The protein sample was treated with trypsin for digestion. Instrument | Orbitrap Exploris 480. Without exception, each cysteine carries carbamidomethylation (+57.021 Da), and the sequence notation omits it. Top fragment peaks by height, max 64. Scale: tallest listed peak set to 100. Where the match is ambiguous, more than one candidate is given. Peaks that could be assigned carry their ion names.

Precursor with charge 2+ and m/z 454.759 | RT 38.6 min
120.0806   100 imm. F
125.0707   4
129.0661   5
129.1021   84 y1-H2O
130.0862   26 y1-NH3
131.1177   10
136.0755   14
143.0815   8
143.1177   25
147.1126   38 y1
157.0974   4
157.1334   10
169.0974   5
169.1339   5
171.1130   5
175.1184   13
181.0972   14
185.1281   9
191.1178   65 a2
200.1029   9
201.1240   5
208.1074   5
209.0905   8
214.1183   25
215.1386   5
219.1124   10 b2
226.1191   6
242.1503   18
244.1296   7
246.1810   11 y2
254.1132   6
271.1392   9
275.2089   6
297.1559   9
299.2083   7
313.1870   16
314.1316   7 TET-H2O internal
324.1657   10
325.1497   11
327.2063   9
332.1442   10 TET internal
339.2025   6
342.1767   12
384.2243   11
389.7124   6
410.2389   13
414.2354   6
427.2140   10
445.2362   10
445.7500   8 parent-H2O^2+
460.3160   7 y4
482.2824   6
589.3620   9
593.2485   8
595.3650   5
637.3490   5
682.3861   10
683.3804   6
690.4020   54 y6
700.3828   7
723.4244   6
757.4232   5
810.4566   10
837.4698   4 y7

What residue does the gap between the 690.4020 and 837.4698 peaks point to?
The match is phenylalanine (F): gap 147.0678, residue mass 147.0684.

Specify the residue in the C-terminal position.
Lysine (K).

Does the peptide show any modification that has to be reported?
Nope.

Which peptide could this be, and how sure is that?
AFTETLVK
How sure: 99%

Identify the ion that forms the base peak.
The ion at m/z 120.0806 is imm. F, corresponding to the immonium ion of phenylalanine.

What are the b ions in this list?
b2.